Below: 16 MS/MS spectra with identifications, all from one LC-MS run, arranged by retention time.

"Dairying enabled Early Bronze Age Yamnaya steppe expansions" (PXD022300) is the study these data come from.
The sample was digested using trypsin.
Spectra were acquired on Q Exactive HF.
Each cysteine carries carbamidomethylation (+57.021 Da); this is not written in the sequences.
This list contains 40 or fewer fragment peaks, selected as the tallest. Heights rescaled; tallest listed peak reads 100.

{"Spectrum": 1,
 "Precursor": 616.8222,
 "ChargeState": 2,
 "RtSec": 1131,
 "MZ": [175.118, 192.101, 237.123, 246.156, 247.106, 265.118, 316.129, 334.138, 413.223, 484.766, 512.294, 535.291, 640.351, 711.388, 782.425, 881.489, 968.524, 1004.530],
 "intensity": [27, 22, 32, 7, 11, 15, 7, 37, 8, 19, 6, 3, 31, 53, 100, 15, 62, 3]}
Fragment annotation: 175.118 is y1+ +R, 413.223 is y3+ +TH, 512.294 is y4+ +V, 640.351 is y5+ +Q, 711.388 is y6+ +A, 782.425 is y7+ +A, 881.489 is y8+ +V, 968.524 is y9+ +S, 484.766 is y9++, 535.291 is y10++ +T, 265.118 is b2+ +YT, 247.106 is b2-H2O+, 334.138 is b3-H2O+, 237.123 is a2+
Top hit: YTSVAAQVTHR (confidence 0.99)

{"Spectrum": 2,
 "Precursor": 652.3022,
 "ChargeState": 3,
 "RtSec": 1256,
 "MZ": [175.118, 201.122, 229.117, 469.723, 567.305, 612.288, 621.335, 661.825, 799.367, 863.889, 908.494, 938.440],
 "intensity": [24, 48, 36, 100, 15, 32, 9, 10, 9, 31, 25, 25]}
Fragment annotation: 175.118 is y1+ +R, 938.440 is y7+, 469.723 is y7++, 612.288 is y10++ +GID, 661.825 is y11++ +V, 799.367 is y14++ +GAM[Oxidation], 863.889 is y15++ +E, 229.117 is b2+ +VE, 201.122 is a2+
Top hit: VEEGAM[Oxidation]VGIDPEHDRER (confidence 0.90)

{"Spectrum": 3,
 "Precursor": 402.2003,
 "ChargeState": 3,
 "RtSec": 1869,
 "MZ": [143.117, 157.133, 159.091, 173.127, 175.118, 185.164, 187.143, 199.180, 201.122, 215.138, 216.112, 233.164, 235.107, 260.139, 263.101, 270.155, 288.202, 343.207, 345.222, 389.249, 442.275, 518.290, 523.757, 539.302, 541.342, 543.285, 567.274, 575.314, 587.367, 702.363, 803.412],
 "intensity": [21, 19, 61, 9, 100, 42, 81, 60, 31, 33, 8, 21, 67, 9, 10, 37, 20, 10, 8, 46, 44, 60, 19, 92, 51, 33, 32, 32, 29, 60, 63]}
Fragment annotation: 175.118 is y1+ +R, 345.222 is y3+ +LG, 539.302 is y5+ +HG, 270.155 is y5++, 702.363 is y6+ +Y, 803.412 is y7+ +T, 523.757 is y9++ +GW, 567.274 is y10++ +S, 159.091 is immonium W
Top hit: ASGWTYHGLGR (confidence 0.99)

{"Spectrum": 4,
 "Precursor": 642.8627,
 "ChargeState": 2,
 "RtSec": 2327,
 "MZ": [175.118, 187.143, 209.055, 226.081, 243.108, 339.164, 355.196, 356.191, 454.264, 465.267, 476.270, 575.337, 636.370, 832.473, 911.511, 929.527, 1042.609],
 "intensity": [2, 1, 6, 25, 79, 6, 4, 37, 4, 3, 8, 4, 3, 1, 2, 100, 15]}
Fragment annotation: 476.270 is y4+, 575.337 is y5+ +V, 832.473 is y8+ +GTV, 929.527 is y9+ +P, 465.267 is y9++, 1042.609 is y10+ +L, 243.108 is b2+ +NQ, 356.191 is b3+ +L, 911.511 is y9-H2O+, 226.081 is b2-NH3+, 339.164 is b3-NH3+, 355.196 is int PGTV, 454.264 is int PGTVV
Top hit: NQLPGTVVSIEK (confidence 0.90)

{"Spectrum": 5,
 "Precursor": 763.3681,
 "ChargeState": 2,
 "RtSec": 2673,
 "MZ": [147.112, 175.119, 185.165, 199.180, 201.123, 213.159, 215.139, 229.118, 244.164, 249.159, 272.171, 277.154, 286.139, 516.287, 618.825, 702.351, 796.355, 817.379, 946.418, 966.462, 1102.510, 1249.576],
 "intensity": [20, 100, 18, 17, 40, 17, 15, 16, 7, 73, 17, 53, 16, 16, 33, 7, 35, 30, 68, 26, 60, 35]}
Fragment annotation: 175.119 is y1+ +R, 516.287 is y5+, 702.351 is y7+ +AD, 817.379 is y8+ +D, 946.418 is y9+ +E, 1102.510 is y11+ +GV, 1249.576 is y12+ +F, 277.154 is b2+ +IY, 249.159 is a2+, 201.123 is int VE-CO, 229.118 is int VE, 286.139 is int GVE
Top hit: IYFGVEDADAAAQR (confidence 0.99)

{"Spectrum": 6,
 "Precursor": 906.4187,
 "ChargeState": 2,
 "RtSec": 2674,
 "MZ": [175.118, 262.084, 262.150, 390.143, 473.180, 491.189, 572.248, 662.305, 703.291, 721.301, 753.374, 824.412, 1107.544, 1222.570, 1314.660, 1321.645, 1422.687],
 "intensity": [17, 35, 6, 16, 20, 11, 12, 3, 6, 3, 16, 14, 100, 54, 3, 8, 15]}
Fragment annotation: 753.374 is y7+, 824.412 is y8+ +A, 1107.544 is y10+ +PW, 1222.570 is y11+ +D, 1321.645 is y12+ +V, 1422.687 is y13+ +T, 262.084 is b2+ +TC, 390.143 is b3+ +Q, 491.189 is b4+ +T, 473.180 is b4-H2O+, 572.248 is b5-H2O+
Top hit: TCQTVDPWAGSAYVEK (confidence 0.90)

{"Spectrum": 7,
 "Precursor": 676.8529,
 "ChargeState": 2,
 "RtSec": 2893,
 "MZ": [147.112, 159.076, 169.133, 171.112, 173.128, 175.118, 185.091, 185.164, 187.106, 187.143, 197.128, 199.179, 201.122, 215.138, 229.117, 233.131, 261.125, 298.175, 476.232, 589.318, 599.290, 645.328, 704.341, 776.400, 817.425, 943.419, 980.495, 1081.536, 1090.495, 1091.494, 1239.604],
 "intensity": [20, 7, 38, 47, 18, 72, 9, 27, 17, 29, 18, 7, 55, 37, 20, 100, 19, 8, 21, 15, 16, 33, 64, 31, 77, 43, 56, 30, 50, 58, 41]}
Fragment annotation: 147.112 is y1+ +K, 476.232 is y4+ +DVD, 589.318 is y5+ +I, 704.341 is y6+ +D, 817.425 is y7+ +I, 980.495 is y8+ +Y, 1081.536 is y9+ +T, 1239.604 is y11+ +GT, 171.112 is b2+ +IG
Top hit: IGTTYIDIDVDK (confidence 0.99)

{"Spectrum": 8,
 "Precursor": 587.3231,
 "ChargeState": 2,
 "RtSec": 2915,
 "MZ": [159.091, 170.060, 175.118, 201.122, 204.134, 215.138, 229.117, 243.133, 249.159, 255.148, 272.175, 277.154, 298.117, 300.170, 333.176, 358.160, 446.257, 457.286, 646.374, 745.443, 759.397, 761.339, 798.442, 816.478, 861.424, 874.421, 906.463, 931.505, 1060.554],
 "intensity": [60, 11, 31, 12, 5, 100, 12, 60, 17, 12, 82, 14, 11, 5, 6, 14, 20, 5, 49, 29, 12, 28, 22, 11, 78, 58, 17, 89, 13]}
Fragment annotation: 204.134 is y2+ +GK, 333.176 is y3+ +E, 446.257 is y4+ +I, 646.374 is y6+ +SI, 745.443 is y7+ +V, 816.478 is y8+ +A, 931.505 is y9+ +D, 1060.554 is y10+ +E, 243.133 is b2+ +LE, 358.160 is b3+ +D, 215.138 is a2+, 201.122 is int SI
Top hit: LEDAVSIIEGK (confidence 0.99)

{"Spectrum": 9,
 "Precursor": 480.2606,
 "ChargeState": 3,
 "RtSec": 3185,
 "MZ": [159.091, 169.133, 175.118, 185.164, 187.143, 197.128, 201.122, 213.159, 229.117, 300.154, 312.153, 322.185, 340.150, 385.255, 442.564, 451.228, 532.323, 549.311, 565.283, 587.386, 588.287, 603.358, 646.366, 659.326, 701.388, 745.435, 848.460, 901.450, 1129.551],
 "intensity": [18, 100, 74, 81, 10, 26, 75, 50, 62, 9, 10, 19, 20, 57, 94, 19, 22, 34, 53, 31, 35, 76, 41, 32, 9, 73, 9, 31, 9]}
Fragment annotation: 175.118 is y1+ +R, 322.185 is y2+ +F, 451.228 is y3+ +E, 588.287 is y4+ +H, 659.326 is y5+ +A, 901.450 is y7+ +EL, 1129.551 is y9+ +EV, 565.283 is y9++, 442.564 is y11+++ +PV
Top hit: IPVEVELAHEFR (confidence 0.99)

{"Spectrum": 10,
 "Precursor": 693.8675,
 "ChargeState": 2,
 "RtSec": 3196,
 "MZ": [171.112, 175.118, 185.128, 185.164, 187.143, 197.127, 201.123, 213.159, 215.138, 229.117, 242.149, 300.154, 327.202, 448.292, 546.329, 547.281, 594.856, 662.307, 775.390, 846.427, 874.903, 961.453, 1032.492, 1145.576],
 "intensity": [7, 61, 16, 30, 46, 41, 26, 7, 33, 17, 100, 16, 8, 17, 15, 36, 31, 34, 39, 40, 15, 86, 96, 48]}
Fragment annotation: 175.118 is y1+ +R, 547.281 is y5+, 662.307 is y6+ +D, 775.390 is y7+ +L, 846.427 is y8+ +A, 961.453 is y9+ +D, 1032.492 is y10+ +A, 1145.576 is y11+ +L, 242.149 is b3+ +AAV, 171.112 is int AV, 185.128 is int LA, 185.164 is int VL-CO, 201.123 is int LD-CO, 213.159 is int VL, 229.117 is int LD, 300.154 is int LAD
Top hit: AAVLADALDAATER (confidence 0.99)

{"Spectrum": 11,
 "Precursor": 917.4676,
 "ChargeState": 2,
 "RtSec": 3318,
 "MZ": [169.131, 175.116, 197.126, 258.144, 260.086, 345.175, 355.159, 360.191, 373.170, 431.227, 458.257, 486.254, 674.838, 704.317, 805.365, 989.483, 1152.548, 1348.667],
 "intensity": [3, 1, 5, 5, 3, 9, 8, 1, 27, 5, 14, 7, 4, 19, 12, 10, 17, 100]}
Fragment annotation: 175.116 is y1+ +R, 704.317 is y6+, 805.365 is y7+ +T, 989.483 is y9+ +AL, 1152.548 is y10+ +Y, 1348.667 is y12+ +PV, 674.838 is y12++, 373.170 is b4+, 486.254 is b5+ +I, 355.159 is b4-H2O+, 345.175 is a4+, 458.257 is a5+, 169.131 is int PV-CO, 197.126 is int PV, 258.144 is int SGI, 260.086 is int DSG, 360.191 is int PVY, 431.227 is int PVYA
Top hit: IDSGIPVYALTPEESSR (confidence 0.90)

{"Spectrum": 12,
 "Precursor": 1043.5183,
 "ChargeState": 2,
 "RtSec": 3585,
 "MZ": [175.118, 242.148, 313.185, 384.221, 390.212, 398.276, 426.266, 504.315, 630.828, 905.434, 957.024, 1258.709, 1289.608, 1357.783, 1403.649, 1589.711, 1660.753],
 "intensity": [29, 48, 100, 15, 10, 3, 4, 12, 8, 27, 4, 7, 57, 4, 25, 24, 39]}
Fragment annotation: 390.212 is y3+ +GWK, 905.434 is y8+, 1289.608 is y11+ +PTW, 1403.649 is y12+ +N, 1589.711 is y14+ +DA, 1660.753 is y15+ +A, 242.148 is b2+ +IQ, 313.185 is b3+ +A, 426.266 is b4+ +I, 398.276 is a4+, 384.221 is int QAIA
Top hit: IQAIADANPTWGESEIGWK (confidence 0.90)

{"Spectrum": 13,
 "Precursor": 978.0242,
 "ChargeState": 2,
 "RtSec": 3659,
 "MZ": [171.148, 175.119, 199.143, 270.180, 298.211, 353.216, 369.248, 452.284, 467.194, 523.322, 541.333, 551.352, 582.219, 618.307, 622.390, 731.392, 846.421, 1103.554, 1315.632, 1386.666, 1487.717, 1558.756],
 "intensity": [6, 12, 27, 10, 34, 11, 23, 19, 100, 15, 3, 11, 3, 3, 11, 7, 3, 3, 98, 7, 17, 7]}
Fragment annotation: 618.307 is y6+, 731.392 is y7+ +L, 846.421 is y8+ +D, 1103.554 is y11+ +GSI, 1315.632 is y13+ +PD, 1386.666 is y14+ +A, 1487.717 is y15+ +T, 1558.756 is y16+ +A, 199.143 is b2+ +VV, 298.211 is b3+ +V, 551.352 is b6-H2O+, 622.390 is b7-H2O+, 171.148 is a2+, 270.180 is int VVA, 369.248 is int VVVA
Top hit: VVVVATAPDGSIDLGDLDAK (confidence 0.99)

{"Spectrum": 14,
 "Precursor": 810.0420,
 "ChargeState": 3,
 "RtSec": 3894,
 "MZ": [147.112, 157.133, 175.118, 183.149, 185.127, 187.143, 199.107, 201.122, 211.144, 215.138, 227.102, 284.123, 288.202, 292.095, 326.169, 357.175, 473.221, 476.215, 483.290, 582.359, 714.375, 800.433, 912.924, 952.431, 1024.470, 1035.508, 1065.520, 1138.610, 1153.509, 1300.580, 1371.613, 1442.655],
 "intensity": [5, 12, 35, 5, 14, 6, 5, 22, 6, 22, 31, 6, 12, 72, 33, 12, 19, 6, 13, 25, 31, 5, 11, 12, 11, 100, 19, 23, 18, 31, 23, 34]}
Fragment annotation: 147.112 is y1+ +K, 1024.470 is y8+, 1153.509 is y9+ +E, 1300.580 is y10+ +F, 1371.613 is y11+ +A, 1442.655 is y12+ +A, 912.924 is y16++, 292.095 is b3+ +SGM[Oxidation], 476.215 is b5+ +IA, 284.123 is int GPE, 326.169 is int PEV
Top hit: SGM[Oxidation]IAQGPEVAAFETEFSEHFK (confidence 0.90)

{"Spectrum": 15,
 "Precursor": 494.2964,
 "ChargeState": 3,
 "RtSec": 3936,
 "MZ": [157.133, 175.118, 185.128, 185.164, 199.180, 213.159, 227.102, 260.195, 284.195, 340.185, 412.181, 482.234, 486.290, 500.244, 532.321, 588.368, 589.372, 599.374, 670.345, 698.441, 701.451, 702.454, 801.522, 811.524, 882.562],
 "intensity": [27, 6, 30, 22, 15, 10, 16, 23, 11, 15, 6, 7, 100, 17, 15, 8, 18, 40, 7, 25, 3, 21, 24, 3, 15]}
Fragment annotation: 260.195 is y2+ +LK, 486.290 is y4+ +PE, 599.374 is y5+ +L, 698.441 is y6+ +V, 811.524 is y7+ +L, 882.562 is y8+ +A, 500.244 is b6+, 670.345 is b8+ +VA, 412.181 is b5-NH3+, 482.234 is b6-H2O+, 157.133 is int AL-CO, 185.128 is int AL, 185.164 is int LV-CO, 213.159 is int LV, 227.102 is int PE, 284.195 is int VAL, 340.185 is int LPE
Top hit: TGAAQAVALVLPELK (confidence 0.99)

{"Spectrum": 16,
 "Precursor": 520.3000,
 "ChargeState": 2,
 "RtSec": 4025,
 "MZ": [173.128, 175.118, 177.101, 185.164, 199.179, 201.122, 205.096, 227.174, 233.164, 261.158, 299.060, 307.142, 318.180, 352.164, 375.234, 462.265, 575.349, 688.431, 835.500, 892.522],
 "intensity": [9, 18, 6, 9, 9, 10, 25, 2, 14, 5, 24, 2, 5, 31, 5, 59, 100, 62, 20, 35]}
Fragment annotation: 175.118 is y1+ +R, 375.234 is y3+ +SL, 462.265 is y4+ +S, 575.349 is y5+ +L, 688.431 is y6+ +L, 835.500 is y7+ +F, 892.522 is y8+ +G, 205.096 is b2+ +FG, 352.164 is b3+ +F, 177.101 is a2+, 173.128 is int LS-CO, 199.179 is int LL-CO, 201.122 is int LS, 227.174 is int LL, 233.164 is int FL-CO, 261.158 is int FL, 318.180 is int GFL
Top hit: FGFLLSSLR (confidence 0.99)